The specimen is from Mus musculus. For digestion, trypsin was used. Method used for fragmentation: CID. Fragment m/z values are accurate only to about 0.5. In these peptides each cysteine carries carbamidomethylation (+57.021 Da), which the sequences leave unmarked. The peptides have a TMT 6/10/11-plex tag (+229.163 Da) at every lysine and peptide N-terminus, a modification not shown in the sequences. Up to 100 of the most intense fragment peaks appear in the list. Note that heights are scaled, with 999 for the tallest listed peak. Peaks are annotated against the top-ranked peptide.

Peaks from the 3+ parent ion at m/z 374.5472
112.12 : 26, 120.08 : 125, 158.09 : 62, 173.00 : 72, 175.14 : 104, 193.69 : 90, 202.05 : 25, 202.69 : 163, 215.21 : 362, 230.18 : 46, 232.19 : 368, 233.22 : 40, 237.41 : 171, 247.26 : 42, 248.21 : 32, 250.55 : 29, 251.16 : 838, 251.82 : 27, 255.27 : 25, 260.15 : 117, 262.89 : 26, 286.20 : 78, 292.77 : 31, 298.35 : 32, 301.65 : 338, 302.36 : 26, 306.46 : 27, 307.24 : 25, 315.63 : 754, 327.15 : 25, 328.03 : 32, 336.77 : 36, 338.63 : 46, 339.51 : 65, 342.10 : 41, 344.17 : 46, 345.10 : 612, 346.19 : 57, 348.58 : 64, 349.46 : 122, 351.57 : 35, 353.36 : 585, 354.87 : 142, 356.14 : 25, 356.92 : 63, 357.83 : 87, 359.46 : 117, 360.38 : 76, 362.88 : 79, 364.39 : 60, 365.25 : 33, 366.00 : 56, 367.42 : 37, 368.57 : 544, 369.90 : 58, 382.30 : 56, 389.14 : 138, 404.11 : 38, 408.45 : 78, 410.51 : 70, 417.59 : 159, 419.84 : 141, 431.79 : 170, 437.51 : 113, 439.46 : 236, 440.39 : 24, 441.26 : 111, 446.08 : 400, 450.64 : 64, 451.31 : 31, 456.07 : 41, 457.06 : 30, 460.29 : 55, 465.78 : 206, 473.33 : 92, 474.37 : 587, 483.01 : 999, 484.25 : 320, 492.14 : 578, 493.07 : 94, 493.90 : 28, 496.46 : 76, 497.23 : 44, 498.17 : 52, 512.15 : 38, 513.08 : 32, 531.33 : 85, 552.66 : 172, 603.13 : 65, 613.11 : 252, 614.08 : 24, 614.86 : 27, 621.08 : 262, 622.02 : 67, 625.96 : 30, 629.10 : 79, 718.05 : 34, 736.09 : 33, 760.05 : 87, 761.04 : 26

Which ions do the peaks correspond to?
120.08	Imm-F
175.14	y1+
193.69	b1++
232.19	y2+
251.16	b2++
315.63	b3++
345.10	y3+
389.14	b4++
446.08	b5++
473.33	a2+
474.37	b6++
492.14	y4+
493.07	y4+ 13C
613.11	b3-NH3+
614.08	b3-NH3+ 13C
621.08	y5+
622.02	y5+ 13C

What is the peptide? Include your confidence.
RDEFLGR (good)

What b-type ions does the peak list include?
b1, b2, b3, b4, b5 and b6.

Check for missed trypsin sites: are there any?
1 altogether: after R1.